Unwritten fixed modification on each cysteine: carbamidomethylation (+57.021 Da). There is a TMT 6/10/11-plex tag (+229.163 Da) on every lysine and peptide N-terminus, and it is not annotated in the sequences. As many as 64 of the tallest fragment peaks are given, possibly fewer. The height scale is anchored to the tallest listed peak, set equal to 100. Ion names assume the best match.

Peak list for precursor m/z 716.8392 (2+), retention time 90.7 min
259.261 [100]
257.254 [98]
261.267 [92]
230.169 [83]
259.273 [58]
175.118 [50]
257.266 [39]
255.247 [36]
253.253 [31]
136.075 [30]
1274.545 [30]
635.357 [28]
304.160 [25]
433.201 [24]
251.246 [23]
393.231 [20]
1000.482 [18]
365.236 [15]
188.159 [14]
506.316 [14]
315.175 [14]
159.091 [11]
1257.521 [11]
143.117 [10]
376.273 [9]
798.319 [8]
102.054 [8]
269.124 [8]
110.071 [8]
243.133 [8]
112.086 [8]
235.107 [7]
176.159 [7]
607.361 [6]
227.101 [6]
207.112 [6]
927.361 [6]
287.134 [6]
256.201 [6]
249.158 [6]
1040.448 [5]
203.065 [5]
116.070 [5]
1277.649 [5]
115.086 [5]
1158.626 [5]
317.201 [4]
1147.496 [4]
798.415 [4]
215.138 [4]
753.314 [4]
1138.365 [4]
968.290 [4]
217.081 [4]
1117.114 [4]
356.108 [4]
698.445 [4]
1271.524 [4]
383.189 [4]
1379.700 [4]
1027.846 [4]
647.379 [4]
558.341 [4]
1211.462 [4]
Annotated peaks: y1 at 175.118 | y2 at 304.160 | y3 at 433.201 | y6 at 798.319 | y7 at 927.361 | y8 at 1040.448 | b1 at 393.231 | b2 at 506.316 | b3 at 635.357 | b4 at 798.415 | b6 at 1000.482 | y2-17 at 287.134 | a1 at 365.236 | a3 at 607.361 | imm(E) at 102.054 | imm(R-17) at 112.086 | imm(Y) at 136.075 | intact tag at 230.169
Best match: YLEYSDEER
Confidence: 99%
Theoretical neutral mass: 1431.6721 Da | Precursor mass error: -5.7 ppm | Cleavages seen: 7 of 8 | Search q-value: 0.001 | Species: Mytilus galloprovincialis | Precursor neutral mass: 1431.664 Da | Residues whose order the peaks leave open: S5-D6

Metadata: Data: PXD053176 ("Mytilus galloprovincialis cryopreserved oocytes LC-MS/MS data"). The sample material stems from Mytilus galloprovincialis. Sample details: material: oocytes; multiplexed conditions: seawater control, DMSO 1.5 M, ethylene glycol 1.5 M, each cryoprotectant with flash freezing or monitored slow freezing; fraction: 1. Peptides were produced with trypsin as the protease. Analysis was carried out on LTQ Orbitrap Elite.